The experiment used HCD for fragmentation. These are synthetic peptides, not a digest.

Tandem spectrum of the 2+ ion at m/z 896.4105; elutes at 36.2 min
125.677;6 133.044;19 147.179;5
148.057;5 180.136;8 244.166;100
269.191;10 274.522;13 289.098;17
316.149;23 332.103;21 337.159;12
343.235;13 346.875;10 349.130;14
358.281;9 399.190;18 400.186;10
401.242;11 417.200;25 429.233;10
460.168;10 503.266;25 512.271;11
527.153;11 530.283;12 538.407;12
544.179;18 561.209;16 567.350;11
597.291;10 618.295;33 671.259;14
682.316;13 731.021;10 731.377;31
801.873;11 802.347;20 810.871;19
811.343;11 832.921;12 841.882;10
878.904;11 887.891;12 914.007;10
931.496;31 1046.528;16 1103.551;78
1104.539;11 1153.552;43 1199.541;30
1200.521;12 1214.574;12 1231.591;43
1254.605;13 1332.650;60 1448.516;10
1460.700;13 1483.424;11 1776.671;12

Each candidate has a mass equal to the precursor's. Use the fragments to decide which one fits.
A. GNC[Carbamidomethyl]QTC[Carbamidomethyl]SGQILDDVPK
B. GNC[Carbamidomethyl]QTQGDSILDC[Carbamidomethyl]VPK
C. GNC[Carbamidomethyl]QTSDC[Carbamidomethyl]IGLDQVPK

GNC[Carbamidomethyl]QTQGDSILDC[Carbamidomethyl]VPK, option B.

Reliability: probable, 90%
Marked peaks: y2 at 244.17, y10 at 1103.55, y12 at 1332.65, y11 at 1231.59, y5 at 618.30, y8 at 931.50, y6 at 731.38, y4 at 503.27, internal DSI at 316.15, b3 at 332.10, y14²⁺ at 810.87, Imm-C(cam) at 133.04, b5-NH3 at 544.18, internal C[Carbamidomethyl]Q at 289.10, b5 at 561.21, y9 at 1046.53, b6-H2O at 671.26, y3 at 343.24, y13 at 1460.70, y11-NH3 at 1214.57, precursor-NH3²⁺ at 887.89, y14-H2O²⁺ at 801.87, internal DSIL at 429.23, b4 at 460.17